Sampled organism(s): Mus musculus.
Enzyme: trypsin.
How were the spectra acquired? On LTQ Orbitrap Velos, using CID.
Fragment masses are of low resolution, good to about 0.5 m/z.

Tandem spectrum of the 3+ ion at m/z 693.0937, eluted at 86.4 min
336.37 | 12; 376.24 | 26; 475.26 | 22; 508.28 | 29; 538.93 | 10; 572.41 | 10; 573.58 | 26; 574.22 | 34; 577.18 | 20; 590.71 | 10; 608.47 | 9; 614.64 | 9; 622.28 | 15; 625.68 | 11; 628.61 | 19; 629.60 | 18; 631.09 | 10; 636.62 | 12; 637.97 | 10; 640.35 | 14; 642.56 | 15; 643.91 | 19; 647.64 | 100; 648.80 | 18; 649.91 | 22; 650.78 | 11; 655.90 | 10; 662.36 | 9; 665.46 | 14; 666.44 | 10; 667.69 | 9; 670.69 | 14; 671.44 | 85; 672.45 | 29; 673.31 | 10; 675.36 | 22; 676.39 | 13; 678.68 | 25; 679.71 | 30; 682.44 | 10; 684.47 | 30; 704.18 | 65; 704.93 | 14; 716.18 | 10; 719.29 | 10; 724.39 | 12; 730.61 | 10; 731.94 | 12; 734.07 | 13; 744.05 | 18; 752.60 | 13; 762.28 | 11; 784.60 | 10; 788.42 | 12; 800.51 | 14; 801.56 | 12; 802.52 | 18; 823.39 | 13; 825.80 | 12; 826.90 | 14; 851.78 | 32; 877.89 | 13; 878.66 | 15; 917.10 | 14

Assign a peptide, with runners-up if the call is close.
(+229.16)-RGLFINSEFLPVVK(+229.16)
Conf.: very high

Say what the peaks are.
mz,ion
647.64,b9(2+)
671.44,y4
704.18,b10(2+)
574.22,y3 or y8(2+)
851.78,b13(2+)
672.45,y4+i
376.24,y1
475.26,y2
752.60,b11(2+) or y11-H2O(2+)
784.60,y5

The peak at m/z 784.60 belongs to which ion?
m/z 784.60, ion y5, the last 5 residues (LPVVK), charge 1+.

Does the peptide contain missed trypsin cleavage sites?
After R1; 1 in total.

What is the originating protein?
Anaphase-promoting complex subunit 1 (Anapc1, P53995), residues 1836 to 1849.